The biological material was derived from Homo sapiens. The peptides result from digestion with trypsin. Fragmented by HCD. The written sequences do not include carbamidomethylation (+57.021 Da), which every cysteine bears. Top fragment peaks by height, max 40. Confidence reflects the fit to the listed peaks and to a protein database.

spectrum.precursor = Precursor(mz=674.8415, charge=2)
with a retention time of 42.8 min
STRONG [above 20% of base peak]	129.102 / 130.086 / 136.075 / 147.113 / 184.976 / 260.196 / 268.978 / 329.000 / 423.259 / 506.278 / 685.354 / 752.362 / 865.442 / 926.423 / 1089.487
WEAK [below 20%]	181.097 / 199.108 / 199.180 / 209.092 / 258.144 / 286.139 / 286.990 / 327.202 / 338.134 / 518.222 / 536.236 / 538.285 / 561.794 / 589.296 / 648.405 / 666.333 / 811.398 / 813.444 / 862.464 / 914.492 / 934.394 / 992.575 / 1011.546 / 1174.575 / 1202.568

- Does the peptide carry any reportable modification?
  Yes. Modification list: cyclisation to pyroglutamate on the N-terminus.

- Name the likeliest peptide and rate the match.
  (-17.03)-QPEPTKFDYLK
Confidence: near certain
Alternatives: none close

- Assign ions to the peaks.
  147.113 → y1
260.196 → y2
423.259 → y3
538.285 → y4
685.354 → y5
813.444 → y6
914.492 → y7
1011.546 → y8
506.278 → y8²⁺
209.092 → b2
338.134 → b3
536.236 → b5
811.398 → b7
926.423 → b8
1089.487 → b9
1202.568 → b10
129.102 → y1-H2O
130.086 → y1-NH3
561.794 → y9-H2O²⁺
518.222 → b5-H2O
181.097 → a2
1174.575 → a10
666.333 → precursor-NH3²⁺
199.108 → int PT
327.202 → int PTK
589.296 → int PTKFD
752.362 → int PTKFDY
136.075 → Imm-Y

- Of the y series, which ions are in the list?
  y1, y2, y3, y4, y5, y6, y7 and y8.

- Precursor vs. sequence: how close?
  Theoretical m/z = 674.8428, thus error = -1.9 ppm.

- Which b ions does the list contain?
  b2, b3, b5, b7, b8, b9 and b10.